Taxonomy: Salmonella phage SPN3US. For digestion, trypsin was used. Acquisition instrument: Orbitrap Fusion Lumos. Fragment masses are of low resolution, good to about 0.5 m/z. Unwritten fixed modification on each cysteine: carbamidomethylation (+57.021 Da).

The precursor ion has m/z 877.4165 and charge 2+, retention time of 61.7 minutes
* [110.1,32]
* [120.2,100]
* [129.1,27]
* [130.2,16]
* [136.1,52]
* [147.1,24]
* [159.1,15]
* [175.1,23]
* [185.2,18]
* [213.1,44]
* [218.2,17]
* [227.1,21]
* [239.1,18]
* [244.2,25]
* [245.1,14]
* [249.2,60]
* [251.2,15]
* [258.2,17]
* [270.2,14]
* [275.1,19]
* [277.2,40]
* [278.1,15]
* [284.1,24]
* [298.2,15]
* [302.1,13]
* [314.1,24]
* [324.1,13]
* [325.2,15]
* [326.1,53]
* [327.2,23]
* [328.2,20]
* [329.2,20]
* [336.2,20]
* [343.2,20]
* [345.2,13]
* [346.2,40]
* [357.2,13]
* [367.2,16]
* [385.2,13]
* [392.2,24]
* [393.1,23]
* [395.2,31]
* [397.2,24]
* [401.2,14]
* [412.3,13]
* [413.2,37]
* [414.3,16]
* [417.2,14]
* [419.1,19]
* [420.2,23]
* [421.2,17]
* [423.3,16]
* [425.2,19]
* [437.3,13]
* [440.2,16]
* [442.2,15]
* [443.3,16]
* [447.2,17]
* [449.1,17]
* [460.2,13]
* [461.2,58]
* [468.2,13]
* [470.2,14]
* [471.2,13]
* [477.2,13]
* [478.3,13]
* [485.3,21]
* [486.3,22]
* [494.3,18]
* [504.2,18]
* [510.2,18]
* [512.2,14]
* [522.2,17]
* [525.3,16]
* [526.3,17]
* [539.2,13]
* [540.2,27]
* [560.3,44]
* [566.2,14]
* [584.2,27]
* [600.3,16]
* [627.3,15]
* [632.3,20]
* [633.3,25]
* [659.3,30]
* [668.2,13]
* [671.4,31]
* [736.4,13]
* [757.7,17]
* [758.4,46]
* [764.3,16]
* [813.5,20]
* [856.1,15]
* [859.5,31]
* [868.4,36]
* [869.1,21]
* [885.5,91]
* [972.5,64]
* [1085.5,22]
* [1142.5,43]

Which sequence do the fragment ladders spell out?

The uncharged mass of the precursor at m/z 877.4165 (2+) is 1752.818 Da.

Take water plus a proton (19.018) as the start and read the y series from the C-terminus:
y1 147.1: +128.1 = K/Q
y2 218.2: +71.1 = A
y3 346.2: +128.0 = K/Q
y4 461.2: +115.0 = D
y5 560.3: +99.1 = V
y6 659.3: +99.0 = V
y8 885.5: +226.2 = perhaps E + P, or L/I + L/I (order unknown)
y9 972.5: +87.0 = S
y10 1085.5: +113.0 = L/I
y11 1142.5: +57.0 = G
Mass difference, last y ion to MH+: 611.3 = residues left unassigned

Reading the b ions from the N-terminus, with a proton (1.007) as the start:
b2 277.2: +276.2 = perhaps E + F, or E + M(+15.99), or L/I + Y (order unknown)
b3 392.2: +115.0 = D
b4 449.1: +56.9 = G

Joining the ladders at b 449.1 and y 1142.5: 163.2 = Y

The steps fix <gap 276.2>DGYGLS<gap 226.2>VVD(K/Q)A(K/Q), where a mass stands for residues that they leave open. Each L may be isoleucine.

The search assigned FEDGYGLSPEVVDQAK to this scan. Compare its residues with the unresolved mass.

FE accounts for the 276.2 gap (calc. 276.111).
PE accounts for the 226.2 gap (calc. 226.095).
Whole peptide: calculated 1752.821 Da, measured 1752.818.

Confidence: very strong
Ion assignments: y1-H2O at 129.1; immonium Y at 136.1; y1 at 147.1; y2 at 218.2; a2 at 249.2; b2 at 277.2; y3 at 346.2; b3 at 392.2; y8²⁺ or y4-H2O at 443.3; b4 at 449.1; y4 at 461.2; y5 at 560.3; a5 at 584.2; y6 at 659.3; b7-H2O at 764.3; parent-H2O²⁺ at 868.4; y8 at 885.5; y9 at 972.5; y10 at 1085.5; y11 at 1142.5